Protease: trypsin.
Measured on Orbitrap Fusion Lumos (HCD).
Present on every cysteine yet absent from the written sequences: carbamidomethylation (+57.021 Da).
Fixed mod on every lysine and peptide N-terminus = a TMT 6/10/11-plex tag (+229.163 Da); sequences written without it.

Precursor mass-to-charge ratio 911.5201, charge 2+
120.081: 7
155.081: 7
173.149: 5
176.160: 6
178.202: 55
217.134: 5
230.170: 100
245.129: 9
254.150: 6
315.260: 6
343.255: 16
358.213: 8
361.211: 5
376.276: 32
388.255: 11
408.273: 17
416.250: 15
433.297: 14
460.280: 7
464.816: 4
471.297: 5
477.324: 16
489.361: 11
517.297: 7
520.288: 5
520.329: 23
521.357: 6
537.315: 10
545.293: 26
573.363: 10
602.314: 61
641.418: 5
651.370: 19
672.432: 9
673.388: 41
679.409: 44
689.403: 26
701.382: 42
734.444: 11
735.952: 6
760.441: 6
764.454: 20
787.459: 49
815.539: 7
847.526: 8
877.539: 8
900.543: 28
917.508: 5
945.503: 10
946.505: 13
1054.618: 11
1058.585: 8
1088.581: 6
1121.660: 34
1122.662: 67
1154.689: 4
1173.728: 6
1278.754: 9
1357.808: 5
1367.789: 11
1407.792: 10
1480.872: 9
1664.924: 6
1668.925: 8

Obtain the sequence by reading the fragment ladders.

Since the precursor at m/z 911.5201 has charge 2+, its neutral mass is 1821.026 Da.

y ions, from the C-terminus, starting at water plus a proton (19.018):
y1 376.276: +357.258 = K(+229.16)
y2 433.297: +57.021 = G
y3 520.329: +87.032 = S
y4 651.370: +131.041 = M
y5 764.454: +113.084 = L/I
y6 877.539: +113.085 = L/I
y8 1121.660: +244.121 = possibly F + P, or L/I + M
Subtract the last y ion from the whole peptide (MH+): 700.37 = a gap (residues unknown)

b ions: N-terminus first, starting mass one proton (1.007):
b1 416.250: +415.243 = W with the terminal +229.16
b2 545.293: +129.043 = E
b3 602.314: +57.021 = G
b4 701.382: +99.068 = V
b6 945.503: +244.121 = possibly F + P, or L/I + M
b7 1058.585: +113.082 = L/I

Reading, N- to C-terminus: WEGV[gap 244.121]LLMSGK (unresolved stretches are given as masses). I and L are not distinguished.

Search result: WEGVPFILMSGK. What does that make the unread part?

244.121: PF, 244.121 by calculation
Its calculated mass is 1821.026 Da, and the precursor gives 1821.026.

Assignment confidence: 99%
Assignments: [(230.170, "intact tag"), (602.314, "b(3)"), (701.382, "b(4)"), (673.388, "a(4)"), (1121.660, "y(8)"), (376.276, "y(1)"), (545.293, "b(2)"), (520.329, "y(3)"), (764.454, "y(5)"), (651.370, "y(4)"), (416.250, "b(1)"), (433.297, "y(2)"), (388.255, "a(1)"), (945.503, "b(6)"), (358.213, "internal PFI"), (1058.585, "b(7)"), (877.539, "y(6)"), (120.081, "immonium F"), (517.297, "a(2)"), (254.150, "internal GVP"), (471.297, "internal PFIL"), (917.508, "a(6)")]